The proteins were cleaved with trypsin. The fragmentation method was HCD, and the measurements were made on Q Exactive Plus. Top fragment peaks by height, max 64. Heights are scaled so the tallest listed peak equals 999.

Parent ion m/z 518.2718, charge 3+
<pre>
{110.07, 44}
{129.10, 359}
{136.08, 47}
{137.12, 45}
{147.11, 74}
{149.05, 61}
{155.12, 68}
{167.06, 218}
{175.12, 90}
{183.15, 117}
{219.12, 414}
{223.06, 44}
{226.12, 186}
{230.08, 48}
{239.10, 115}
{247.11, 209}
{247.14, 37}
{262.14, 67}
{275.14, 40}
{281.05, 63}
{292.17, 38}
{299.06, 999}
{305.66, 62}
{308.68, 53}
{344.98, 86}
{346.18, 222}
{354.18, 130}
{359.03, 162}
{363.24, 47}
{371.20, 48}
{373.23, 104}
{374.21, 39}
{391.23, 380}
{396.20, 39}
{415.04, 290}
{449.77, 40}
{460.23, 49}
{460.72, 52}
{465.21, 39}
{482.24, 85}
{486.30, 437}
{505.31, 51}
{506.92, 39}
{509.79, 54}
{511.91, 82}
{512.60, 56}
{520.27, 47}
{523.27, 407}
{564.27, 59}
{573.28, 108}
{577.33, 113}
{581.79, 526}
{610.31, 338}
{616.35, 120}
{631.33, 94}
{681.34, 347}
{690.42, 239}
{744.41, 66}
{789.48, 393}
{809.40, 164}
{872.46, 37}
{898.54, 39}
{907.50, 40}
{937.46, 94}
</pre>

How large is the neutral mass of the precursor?
1551.794 Da; that is (m/z − 1.00728) times 3.

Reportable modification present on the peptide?
Negative.

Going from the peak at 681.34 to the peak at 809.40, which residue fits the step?
The residue matching the gap of 128.06 is glutamine (Q), residue mass 128.06.

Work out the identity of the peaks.
175.12 = y1, 523.27 = y4, 262.14 = y4^2, 610.31 = y5, 305.66 = y5^2, 681.34 = y6, 809.40 = y7, 937.46 = y8, 581.79 = y10^2, 631.33 = y11^2, 292.17 = b2, 391.23 = b3, 616.35 = b5, 308.68 = b5^2, 744.41 = b6, 872.46 = b7, 396.20 = y7-H2O^2, 460.23 = y8-H2O^2, 460.72 = y8-NH3^2, 573.28 = y10-NH3^2, 275.14 = b2-NH3, 373.23 = b3-H2O, 374.21 = b3-NH3, 363.24 = a3, 512.60 = precursor-NH3^3, 354.18 = int. PQQ, 482.24 = int. PQQQ, 110.07 = imm. H, 136.08 = imm. Y

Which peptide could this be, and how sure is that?
KYVPQQQASPNHR
Match probability: 0.99

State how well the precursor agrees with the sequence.
From the calculated m/z, 518.2708, an error of +1.9 ppm follows.